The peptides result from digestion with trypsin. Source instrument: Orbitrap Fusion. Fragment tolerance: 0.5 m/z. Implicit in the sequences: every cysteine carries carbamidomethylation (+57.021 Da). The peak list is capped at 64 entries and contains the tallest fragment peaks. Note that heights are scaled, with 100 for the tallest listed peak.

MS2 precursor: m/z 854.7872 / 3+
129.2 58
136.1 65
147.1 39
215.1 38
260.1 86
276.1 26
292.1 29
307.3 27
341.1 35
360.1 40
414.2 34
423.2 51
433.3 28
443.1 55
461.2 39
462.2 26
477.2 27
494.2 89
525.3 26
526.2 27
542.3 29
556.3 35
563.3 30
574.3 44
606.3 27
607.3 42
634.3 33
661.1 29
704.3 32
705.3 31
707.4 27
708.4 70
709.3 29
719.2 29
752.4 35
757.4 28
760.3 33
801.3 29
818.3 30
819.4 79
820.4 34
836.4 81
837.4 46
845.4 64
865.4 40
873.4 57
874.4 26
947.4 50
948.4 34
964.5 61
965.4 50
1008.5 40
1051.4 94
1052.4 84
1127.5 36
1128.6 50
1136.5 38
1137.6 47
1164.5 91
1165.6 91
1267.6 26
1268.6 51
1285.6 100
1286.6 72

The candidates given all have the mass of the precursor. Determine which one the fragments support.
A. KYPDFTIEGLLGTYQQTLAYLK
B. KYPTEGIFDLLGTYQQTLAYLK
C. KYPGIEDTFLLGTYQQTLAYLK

The answer is A.

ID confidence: 99%
Matched peaks:
Imm-Y: 136.1
y1: 147.1
y2: 260.1
b2: 292.1
y3: 423.2
b7^2+: 433.3
y4-NH3: 477.2
y4: 494.2
b9^2+: 526.2
y5: 607.3
y6: 708.4
y6 M+1: 709.3
b6: 752.4
y7-H2O: 818.3
y7: 836.4
y7 M+1: 837.4
b7: 865.4
y8: 964.5
b9: 1051.4
y9: 1127.5
b10: 1164.5
y11-H2O: 1267.6
y11: 1285.6
y11 M+1: 1286.6